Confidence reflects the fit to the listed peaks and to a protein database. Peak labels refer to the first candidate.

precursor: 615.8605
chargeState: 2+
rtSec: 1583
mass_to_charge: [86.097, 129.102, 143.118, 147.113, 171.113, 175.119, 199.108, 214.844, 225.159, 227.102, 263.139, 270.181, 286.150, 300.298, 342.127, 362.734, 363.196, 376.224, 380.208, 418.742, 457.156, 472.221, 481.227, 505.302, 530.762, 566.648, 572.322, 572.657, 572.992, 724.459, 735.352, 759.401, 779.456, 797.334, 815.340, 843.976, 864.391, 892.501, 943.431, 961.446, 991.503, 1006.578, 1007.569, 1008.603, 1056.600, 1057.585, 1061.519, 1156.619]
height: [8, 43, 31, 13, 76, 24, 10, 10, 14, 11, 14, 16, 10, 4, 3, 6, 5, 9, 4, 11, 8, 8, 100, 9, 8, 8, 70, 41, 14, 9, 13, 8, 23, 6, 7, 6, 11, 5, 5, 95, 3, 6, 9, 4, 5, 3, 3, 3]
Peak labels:
175.119  y_1 +R
724.459  y_6
362.734  y_6++
263.139  b_2 +VY
376.224  b_3 +I
1056.600  b_9
86.097  Imm-L/I
Best hit: VYIMPKPARR (90%)
Modified residues: none
Elemental formula: C56H95N17O12S
Calculated mass: 1229.7067 Da
Error: -0.2 ppm
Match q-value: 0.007
Protein: Integrator complex subunit 4 (Ints4, Q8CIM8)
Species: Mus musculus
Measured neutral mass: 1229.706 Da

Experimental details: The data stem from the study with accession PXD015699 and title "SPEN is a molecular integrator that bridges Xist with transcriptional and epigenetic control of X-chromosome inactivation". The sample was obtained from Mus musculus. Conditions of this sample: material: nuclear extract; extract: GFP-trap immunoprecipitate. Protease used: trypsin. Spectra were acquired by HCD fragmentation; the instrument was Q Exactive HF-X.